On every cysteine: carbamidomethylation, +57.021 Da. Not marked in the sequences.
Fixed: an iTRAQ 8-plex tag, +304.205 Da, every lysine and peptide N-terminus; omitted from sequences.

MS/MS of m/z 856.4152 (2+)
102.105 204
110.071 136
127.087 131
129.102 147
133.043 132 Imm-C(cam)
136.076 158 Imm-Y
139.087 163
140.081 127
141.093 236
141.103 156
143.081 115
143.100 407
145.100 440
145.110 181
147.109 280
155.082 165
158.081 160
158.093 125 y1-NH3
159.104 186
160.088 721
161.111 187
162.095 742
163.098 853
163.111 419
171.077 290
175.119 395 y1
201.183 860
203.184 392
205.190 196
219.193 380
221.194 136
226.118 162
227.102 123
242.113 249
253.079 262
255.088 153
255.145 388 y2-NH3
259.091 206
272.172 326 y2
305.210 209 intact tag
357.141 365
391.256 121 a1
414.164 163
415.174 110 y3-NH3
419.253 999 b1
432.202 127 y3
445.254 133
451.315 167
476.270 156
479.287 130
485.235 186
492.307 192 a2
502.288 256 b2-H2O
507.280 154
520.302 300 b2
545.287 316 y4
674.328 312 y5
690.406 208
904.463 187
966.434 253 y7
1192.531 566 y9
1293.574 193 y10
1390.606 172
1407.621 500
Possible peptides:
1) NTPEYEELCPR: confident, 99%
Elemental formula: C66[13C]7H114N19[15N]O25S
Monoisotopic mass: 1710.8190 Da
Matched intensity: 31%
Backbone bonds with an ion: 8 of 10
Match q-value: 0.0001
Protein: Fibrillin-1 (FBN1, P35555)
Residues: 1000-1010
Species: Homo sapiens
Residues the ladder does not order: P3-E4, Y5-E6

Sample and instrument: The sample was prepared from Homo sapiens. Sample conditions: material: uterosacral ligament connective tissue. Cleaved with trypsin. Instrument | Q Exactive.